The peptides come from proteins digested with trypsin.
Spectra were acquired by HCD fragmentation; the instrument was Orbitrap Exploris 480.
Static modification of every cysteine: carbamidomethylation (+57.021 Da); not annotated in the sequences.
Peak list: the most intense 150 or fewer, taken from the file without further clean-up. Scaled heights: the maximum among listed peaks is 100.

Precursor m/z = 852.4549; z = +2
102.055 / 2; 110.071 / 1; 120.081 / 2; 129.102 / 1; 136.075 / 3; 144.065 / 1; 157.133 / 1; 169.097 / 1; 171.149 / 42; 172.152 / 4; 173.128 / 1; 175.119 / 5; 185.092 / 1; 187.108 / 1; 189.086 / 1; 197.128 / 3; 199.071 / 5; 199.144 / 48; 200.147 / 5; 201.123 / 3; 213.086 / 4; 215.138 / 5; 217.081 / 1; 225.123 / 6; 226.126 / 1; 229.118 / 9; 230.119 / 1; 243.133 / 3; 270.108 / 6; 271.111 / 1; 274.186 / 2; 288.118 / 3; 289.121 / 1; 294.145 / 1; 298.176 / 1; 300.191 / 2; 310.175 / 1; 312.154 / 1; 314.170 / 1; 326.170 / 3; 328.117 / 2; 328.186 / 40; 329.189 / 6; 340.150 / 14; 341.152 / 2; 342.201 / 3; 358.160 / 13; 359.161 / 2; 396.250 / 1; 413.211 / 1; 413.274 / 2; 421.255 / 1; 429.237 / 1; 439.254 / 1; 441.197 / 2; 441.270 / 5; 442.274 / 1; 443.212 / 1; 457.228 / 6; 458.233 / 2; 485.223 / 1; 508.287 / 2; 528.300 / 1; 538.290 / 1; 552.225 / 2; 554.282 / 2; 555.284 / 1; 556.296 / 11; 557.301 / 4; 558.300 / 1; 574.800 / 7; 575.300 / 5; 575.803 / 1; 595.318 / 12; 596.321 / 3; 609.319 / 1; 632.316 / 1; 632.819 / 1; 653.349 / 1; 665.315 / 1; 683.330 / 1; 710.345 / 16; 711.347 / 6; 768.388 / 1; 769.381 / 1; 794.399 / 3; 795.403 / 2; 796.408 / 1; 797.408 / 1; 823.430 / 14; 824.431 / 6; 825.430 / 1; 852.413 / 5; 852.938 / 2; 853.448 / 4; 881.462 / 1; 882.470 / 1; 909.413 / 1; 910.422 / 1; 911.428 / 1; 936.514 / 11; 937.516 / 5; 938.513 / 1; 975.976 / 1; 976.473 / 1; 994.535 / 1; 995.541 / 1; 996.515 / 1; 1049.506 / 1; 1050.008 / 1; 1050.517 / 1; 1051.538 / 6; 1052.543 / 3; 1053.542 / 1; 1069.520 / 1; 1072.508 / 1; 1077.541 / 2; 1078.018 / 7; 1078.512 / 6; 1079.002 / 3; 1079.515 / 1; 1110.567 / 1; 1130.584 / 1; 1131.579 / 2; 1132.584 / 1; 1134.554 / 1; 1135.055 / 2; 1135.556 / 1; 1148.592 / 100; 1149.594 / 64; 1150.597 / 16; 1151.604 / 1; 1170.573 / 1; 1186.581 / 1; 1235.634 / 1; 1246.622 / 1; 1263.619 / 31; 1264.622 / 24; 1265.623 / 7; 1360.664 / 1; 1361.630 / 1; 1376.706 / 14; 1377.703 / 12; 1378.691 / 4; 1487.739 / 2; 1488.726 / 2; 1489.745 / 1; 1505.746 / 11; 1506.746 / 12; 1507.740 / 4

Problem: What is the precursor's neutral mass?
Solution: 1702.895 Da = 2 × (m/z − 1.00728).

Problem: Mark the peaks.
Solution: 102.055 is imm. E; 120.081 is imm. F; 171.149 is a2; 172.152 is a2 isotope; 175.119 is y1; 185.092 is int. DP-CO; 199.144 is b2; 200.147 is b2 isotope; 201.123 is int. VE-CO; 213.086 is int. DP; 215.138 is int. EL-CO; 225.123 is int. EL-H2O; 226.126 is int. EL-H2O isotope; 229.118 is int. VE; 230.119 is int. VE isotope; 243.133 is int. EL; 274.186 is y2; 300.191 is a3; 310.175 is b3-H2O; 326.170 is int. LDP; 328.186 is b3; 329.189 is b3 isotope; 340.150 is int. ELD-H2O; 341.152 is int. ELD-H2O isotope; 342.201 is int. VEL; 358.160 is int. ELD; 359.161 is int. ELD isotope; 413.274 is a4; 421.255 is y3; 429.237 is int. LIDS; 439.254 is int. PDLI; 441.197 is int. LDPD; 441.270 is b4; 442.274 is b4 isotope; 457.228 is int. VELD; 458.233 is int. VELD isotope; 508.287 is y4; 528.300 is a5; 538.290 is b5-H2O; 554.282 is int. PDLID; 555.284 is int. PDLID isotope; 556.296 is b5; 557.301 is b5 isotope; 558.300 is b5 2nd isotope; 574.800 is y10^2+; 575.300 is y10^2+ isotope; 575.803 is y10^2+ 2nd isotope; 595.318 is y5; 596.321 is y5 isotope; 632.316 is y11^2+; 632.819 is y11^2+ isotope; 653.349 is b6; 710.345 is y6; 711.347 is y6 isotope; 794.399 is y14-NH3^2+; 823.430 is y7; 824.431 is y7 isotope; 825.430 is y7 2nd isotope; 881.462 is b8; 882.470 is b8 isotope; 936.514 is y8; 937.516 is y8 isotope; 938.513 is y8 2nd isotope; 994.535 is b9; 995.541 is b9 isotope; 1051.538 is y9; 1052.543 is y9 isotope; 1053.542 is y9 2nd isotope; 1130.584 is y10-H2O; 1148.592 is y10; 1149.594 is y10 isotope; 1150.597 is y10 2nd isotope; 1151.604 is y10 3rd isotope; 1263.619 is y11; 1264.622 is y11 isotope; 1265.623 is y11 2nd isotope; 1376.706 is y12; 1377.703 is y12 isotope; 1487.739 is y13-H2O; 1505.746 is y13; 1506.746 is y13 isotope; 1507.740 is y13 2nd isotope

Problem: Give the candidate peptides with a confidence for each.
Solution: VVELDPDLIDSSFVR, 0.90

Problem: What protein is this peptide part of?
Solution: Replication protein B (repBp11, Q1M735, Rhizobium johnstonii), residues 62 to 76; the same sequence is also encoded elsewhere (other genes: 1).

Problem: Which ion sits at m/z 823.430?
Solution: What appears at m/z 823.430 is y7, namely the last 7 residues (IDSSFVR), charge 1+.